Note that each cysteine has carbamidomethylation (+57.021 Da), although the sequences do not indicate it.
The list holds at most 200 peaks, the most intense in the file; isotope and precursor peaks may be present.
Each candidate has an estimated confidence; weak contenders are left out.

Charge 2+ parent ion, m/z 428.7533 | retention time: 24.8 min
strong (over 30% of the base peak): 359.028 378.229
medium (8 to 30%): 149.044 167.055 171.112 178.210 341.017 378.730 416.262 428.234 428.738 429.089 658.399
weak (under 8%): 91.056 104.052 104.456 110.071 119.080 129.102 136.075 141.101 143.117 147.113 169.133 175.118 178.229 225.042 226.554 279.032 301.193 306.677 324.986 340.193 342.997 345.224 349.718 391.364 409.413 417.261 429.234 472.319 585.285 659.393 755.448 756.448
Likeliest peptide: TPK[+114.0429]AGIR (prob. 0.90) / TPK[+114.0429]AGLR (prob. 0.05)
Mass alone cannot separate the I and L versions.
Formula: C36H65N13O11; Monoisotopic mass: 855.4926 Da; Error: -0.7 ppm; Intensity explained: 27%; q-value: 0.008; Measured neutral mass: 855.492 Da
Peak labels under the best match:
- 171.11: a2
- 175.12: y1
- 345.22: y3
- 378.23: y6++
- 378.73: y6++ M+1
- 416.26: y4
- 417.26: y4 M+1
- 658.40: y5
- 755.45: y6
- 756.45: y6 M+1

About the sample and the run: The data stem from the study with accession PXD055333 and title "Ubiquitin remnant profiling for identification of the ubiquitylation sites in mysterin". Organism: Homo sapiens. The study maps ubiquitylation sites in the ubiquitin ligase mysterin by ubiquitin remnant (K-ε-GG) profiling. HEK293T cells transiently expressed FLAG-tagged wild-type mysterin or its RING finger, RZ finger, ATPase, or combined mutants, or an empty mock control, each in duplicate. Sample details: strain: HEK293T; material: cells; genotype: mysterin RZ finger mutant (H4509A) overexpression; extract: K-ε-GG ubiquitin remnant peptide enrichment. The digest was prepared with trypsin. Data were collected with HCD fragmentation on Orbitrap Fusion Lumos.